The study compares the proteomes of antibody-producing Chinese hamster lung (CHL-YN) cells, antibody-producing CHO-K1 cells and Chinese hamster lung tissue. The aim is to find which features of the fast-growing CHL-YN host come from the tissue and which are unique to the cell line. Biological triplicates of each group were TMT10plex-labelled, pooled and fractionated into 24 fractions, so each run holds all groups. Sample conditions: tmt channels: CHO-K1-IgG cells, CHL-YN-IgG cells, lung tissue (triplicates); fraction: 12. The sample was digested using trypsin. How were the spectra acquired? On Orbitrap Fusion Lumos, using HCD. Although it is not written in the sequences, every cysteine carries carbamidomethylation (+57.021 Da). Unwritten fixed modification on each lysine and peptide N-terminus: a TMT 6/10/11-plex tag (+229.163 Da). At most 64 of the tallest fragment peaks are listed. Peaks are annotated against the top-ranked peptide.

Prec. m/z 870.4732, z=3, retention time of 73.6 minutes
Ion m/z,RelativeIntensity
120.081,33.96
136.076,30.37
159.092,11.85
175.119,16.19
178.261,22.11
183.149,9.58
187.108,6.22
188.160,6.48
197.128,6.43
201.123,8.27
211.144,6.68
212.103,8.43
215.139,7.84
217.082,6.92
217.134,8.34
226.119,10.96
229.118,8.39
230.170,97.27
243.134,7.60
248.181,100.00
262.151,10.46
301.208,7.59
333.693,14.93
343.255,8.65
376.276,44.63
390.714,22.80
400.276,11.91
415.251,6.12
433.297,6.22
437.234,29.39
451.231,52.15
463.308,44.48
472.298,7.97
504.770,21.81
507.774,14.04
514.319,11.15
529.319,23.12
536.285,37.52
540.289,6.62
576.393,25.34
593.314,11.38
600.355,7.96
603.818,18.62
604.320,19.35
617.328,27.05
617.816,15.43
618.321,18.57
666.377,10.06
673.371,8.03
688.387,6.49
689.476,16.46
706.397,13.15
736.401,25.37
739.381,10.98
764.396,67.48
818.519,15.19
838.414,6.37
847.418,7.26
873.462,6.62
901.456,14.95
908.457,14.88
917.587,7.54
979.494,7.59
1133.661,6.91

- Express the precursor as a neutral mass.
  2608.398 Da = 3 × (m/z − 1.00728).

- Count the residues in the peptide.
  Peptide length = 19 residues.

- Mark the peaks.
  376.276	y(1)
463.308	y(2)
576.393	y(3)
689.476	y(4)
818.519	y(5)
917.587	y(6)
1133.661	y(8)
301.208	b(1)
400.276	b(2)
617.328	b(4)
764.396	b(5)
901.456	b(6)
451.231	b(6)(2+)
507.774	b(7)(2+)
536.285	b(8)(2+)
617.816	b(9)(2+)
736.401	a(5)
873.462	a(6)
201.123	int IS
215.139	int LE-CO
217.082	int ES
229.118	int EV
243.134	int LE
120.081	Imm-F
136.076	Imm-Y
230.170	cleaved tag
618.321	b(9)(2+) M+1

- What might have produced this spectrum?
  - AVCGFHLGYLESEVELISK (firm, 99%)

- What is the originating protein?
  Synaptic vesicle membrane protein VAT-1 homolog (A0A8C2LCW7), residues 335 to 353; it is shared, with other genes numbering 3.

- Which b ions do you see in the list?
  b1, b2, b4, b5, b6, b7, b8 and b9.

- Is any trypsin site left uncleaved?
  No missed cleavages.

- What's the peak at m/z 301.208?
  m/z 301.208 corresponds to b(1), i.e. the first residue (A), charge 1+.